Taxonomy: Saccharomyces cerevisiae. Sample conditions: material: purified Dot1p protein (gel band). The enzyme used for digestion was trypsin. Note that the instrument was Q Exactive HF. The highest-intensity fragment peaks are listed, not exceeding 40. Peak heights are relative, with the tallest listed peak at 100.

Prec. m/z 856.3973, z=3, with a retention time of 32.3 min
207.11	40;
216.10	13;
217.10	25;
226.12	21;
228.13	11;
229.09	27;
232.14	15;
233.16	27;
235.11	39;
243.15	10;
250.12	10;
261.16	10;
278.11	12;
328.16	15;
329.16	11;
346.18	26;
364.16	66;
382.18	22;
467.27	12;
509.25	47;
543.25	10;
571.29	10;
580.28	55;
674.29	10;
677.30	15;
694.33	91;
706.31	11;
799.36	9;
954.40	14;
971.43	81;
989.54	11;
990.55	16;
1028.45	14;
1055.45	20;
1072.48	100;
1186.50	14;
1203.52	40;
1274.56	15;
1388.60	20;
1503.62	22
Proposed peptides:
1. FSFINNVNKDNAMTNYNAYNGR 99%
Formula: C111H163N33O36S; Matched intensity: 91%; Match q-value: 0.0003; From protein: Ubiquitin carboxyl-terminal hydrolase 3 (UBP3, Q01477); Position in protein: 785-806; Protein's organism: Saccharomyces cerevisiae; Neutral mass: 2566.170 Da; Residues the ladder does not order: F1-S2, I4-K9, N15-Y16, G21-R22
Labelled peaks: 232.14 [y2], 346.18 [y3], 509.25 [y4], 580.28 [y5], 694.33 [y6], 971.43 [y8], 1072.48 [y9], 1203.52 [y10], 1274.56 [y11], 1388.60 [y12], 1503.62 [y13], 235.11 [b2], 382.18 [b3], 329.16 [y3-NH3], 677.30 [y6-NH3], 954.40 [y8-NH3], 1055.45 [y9-NH3], 1186.50 [y10-NH3], 1028.45 [y18-NH3++], 217.10 [b2-H2O], 364.16 [b3-H2O], 706.31 [b6-NH3], 207.11 [a2], 216.10 [int TN], 228.13 [int IN], 229.09 [int NN], 233.16 [int FI-CO], 243.15 [int NK], 250.12 [int NY-CO], 261.16 [int FI], 278.11 [int NY], 328.16 [int NNV]